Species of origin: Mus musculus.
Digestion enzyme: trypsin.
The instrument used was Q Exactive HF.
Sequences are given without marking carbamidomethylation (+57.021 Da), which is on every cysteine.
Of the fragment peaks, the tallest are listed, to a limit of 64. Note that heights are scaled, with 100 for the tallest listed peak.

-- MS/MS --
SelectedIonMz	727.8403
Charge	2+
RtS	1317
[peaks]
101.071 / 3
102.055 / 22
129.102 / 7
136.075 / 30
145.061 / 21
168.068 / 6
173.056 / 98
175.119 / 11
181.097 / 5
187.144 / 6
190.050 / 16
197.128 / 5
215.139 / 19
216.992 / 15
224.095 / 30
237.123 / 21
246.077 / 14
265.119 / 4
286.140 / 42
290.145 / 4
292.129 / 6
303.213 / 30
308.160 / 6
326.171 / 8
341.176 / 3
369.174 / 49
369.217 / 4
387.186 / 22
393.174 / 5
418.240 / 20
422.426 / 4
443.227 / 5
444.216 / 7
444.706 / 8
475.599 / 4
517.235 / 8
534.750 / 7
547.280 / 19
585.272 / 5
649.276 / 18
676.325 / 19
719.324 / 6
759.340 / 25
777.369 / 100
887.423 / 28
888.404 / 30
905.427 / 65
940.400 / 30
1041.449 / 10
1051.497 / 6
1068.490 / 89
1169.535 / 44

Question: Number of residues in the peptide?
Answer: 11 residues.

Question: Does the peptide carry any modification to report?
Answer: Yes. Reportable: carbamylation on the N-terminus.

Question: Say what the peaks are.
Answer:
m/z 101.071: imm Q
m/z 102.055: imm E
m/z 129.102: y1-H2O
m/z 136.075: imm Y
m/z 145.061: a1
m/z 173.056: b1
m/z 187.144: int. LT-CO
m/z 197.128: int. LT-H2O
m/z 215.139: int. LT
m/z 237.123: int. TY-CO
m/z 265.119: int. TY
m/z 286.140: b2
m/z 292.129: int. YQ
m/z 303.213: y2
m/z 369.174: b3-H2O
m/z 387.186: b3
m/z 393.174: int. TYQ
m/z 418.240: y3
m/z 444.216: y7-H2O++
m/z 444.706: y7-NH3++
m/z 534.750: y8++
m/z 547.280: y4
m/z 585.272: y9++
m/z 676.325: y5
m/z 719.324: parent-NH3++
m/z 777.369: y6
m/z 887.423: y7-H2O
m/z 888.404: y7-NH3
m/z 905.427: y7
m/z 1068.490: y8
m/z 1169.535: y9

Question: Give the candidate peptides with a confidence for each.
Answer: (+43.01)-ELTYQTEEDRK
Assignment confidence: 0.90

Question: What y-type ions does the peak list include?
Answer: y2, y3, y4, y5, y6, y7, y8 and y9.

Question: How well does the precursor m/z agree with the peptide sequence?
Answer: The expected m/z is 727.8415, making the error -1.7 ppm.

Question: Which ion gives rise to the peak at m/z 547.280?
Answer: It is y4 at m/z 547.280: the last 4 residues (EDRK), charge 1+.

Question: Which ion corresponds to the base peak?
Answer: m/z 777.369 corresponds to y6, i.e. the last 6 residues (TEEDRK), charge 1+.